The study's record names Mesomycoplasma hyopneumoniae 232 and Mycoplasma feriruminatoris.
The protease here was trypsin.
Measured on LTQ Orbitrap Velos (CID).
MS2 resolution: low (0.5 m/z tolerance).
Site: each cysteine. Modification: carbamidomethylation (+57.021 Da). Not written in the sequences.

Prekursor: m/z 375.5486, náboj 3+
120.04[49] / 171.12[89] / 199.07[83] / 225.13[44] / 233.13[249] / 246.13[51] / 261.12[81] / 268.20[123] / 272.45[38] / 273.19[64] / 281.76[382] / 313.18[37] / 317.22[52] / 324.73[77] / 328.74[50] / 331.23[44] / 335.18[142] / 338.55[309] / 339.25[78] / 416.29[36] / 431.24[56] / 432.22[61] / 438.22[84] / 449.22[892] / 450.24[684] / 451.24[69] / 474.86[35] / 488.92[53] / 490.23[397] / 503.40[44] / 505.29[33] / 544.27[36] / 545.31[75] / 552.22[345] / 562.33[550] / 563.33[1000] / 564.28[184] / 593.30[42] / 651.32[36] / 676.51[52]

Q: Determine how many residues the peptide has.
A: Number of residues: 10.

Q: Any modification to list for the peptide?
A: Negative.

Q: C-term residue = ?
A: Lysine (K).

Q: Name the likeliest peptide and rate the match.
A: KGTYIINSTK
Estimated probability: 99%

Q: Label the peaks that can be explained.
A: 563.33 (b5) | 449.22 (y4) | 562.33 (y5) | 490.23 (b9++) | 281.76 (y5++) | 338.55 (y6++ or b6++) | 564.28 (b5 iso1) | 335.18 (y3) | 431.24 (y4-H2O) | 317.22 (y3-H2O) | 676.51 (b6) | 225.13 (y4++) | 544.27 (y5-H2O)

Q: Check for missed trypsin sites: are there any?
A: The enzyme failed to cut after K1, giving a count of 1.

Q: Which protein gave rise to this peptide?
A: Elongation factor G (fusA, Q601W8, Mesomycoplasma hyopneumoniae), residues 334 to 343.